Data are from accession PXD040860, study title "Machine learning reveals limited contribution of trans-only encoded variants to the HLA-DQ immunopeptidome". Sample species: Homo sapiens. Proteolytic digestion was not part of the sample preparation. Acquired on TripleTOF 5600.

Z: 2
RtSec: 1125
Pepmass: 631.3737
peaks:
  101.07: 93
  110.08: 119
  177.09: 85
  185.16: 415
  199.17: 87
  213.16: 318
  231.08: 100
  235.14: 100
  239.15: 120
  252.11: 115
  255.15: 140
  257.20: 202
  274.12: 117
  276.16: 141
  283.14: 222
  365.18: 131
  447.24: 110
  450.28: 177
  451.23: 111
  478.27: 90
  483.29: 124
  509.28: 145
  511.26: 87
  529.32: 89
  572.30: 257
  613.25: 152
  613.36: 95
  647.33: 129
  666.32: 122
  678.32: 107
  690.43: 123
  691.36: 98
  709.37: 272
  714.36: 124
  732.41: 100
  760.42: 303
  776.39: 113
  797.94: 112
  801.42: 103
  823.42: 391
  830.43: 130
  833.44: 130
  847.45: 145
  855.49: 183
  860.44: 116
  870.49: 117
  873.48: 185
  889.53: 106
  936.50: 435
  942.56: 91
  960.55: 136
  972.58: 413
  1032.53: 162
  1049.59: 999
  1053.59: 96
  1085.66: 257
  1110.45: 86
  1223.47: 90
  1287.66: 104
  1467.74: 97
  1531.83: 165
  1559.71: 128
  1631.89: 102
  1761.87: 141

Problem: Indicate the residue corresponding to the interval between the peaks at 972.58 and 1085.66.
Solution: The peaks are 113.08 apart, matching leucine or isoleucine (L/I) with residue mass 113.08.

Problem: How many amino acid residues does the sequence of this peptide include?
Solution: Residue count: 12.

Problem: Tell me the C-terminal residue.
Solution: Alanine (A).

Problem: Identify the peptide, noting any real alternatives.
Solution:
1. VIILNHPGQISA: secure, 99%

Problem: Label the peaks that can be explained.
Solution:
- 177.09: y2
- 572.30: y6
- 709.37: y7
- 823.42: y8
- 936.50: y9
- 1049.59: y10
- 213.16: b2
- 690.43: b6
- 972.58: b9
- 1085.66: b10
- 691.36: y7-H2O
- 478.27: b9-NH3^2
- 185.16: a2
- 252.11: NH internal
- 283.14: PGQ internal
- 101.07: Imm-Q

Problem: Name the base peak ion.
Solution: mz=1049.59; ion=y10; description=the last 10 residues (ILNHPGQISA), charge 1+

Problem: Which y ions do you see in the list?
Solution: y2, y6, y7, y8, y9 and y10.

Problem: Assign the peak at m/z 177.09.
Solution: You are looking at y2 at m/z 177.09, which corresponds to the last 2 residues (SA), charge 1+.